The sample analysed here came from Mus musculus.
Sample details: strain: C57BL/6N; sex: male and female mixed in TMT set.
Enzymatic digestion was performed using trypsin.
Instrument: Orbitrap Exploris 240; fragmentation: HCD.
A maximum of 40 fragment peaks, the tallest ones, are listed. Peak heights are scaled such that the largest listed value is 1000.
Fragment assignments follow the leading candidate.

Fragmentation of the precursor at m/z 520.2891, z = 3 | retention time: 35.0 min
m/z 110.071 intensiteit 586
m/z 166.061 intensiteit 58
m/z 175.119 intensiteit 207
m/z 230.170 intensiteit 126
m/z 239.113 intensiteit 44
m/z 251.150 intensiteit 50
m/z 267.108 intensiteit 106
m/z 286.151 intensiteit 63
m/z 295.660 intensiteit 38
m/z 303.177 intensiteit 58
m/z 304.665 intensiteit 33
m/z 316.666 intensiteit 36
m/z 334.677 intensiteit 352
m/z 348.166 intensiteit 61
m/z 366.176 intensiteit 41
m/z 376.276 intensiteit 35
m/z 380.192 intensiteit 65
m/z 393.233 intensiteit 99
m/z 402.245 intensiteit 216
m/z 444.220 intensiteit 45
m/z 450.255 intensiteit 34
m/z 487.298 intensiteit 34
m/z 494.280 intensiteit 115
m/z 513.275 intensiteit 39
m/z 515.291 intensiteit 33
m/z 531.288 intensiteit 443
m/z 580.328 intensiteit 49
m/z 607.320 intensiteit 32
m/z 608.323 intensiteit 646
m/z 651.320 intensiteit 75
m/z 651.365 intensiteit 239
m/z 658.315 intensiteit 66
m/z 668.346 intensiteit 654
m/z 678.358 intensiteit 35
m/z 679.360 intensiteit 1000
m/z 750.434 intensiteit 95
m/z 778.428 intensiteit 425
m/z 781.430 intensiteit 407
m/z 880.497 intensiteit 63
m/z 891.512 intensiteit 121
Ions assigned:
* 175.119 = y_1
* 303.177 = y_2
* 402.245 = y_3
* 531.288 = y_4
* 668.346 = y_5
* 334.677 = y_5 2+
* 781.430 = y_6
* 880.497 = y_7
* 393.233 = b_1
* 494.280 = b_2
* 608.323 = b_3
* 679.360 = b_4
* 778.428 = b_5
* 891.512 = b_6
* 286.151 = y_2-NH3
* 513.275 = y_4-H2O
* 651.320 = y_5-NH3
* 580.328 = a_3
* 651.365 = a_4
* 750.434 = a_5
* 239.113 = int(HE-CO)
* 251.150 = int(IH)
* 267.108 = int(HE)
* 348.166 = int(HEV-H2O)
* 366.176 = int(HEV)
* 380.192 = int(IHE)
* 110.071 = imm. H
* 230.170 = whole tag
Interpretation: [TMT6plex]-YTNAVIHEVQR (confident)
Mods: a TMT 6/10/11-plex tag on the N-terminus | Elemental formula: C66[13C]4H112N19[15N]O20 | Share of listed intensity explained: 93% | Cleavages seen: 10 of 10 | Neutral mass: 1557.845 Da | Cleavage: one end was not made by the enzyme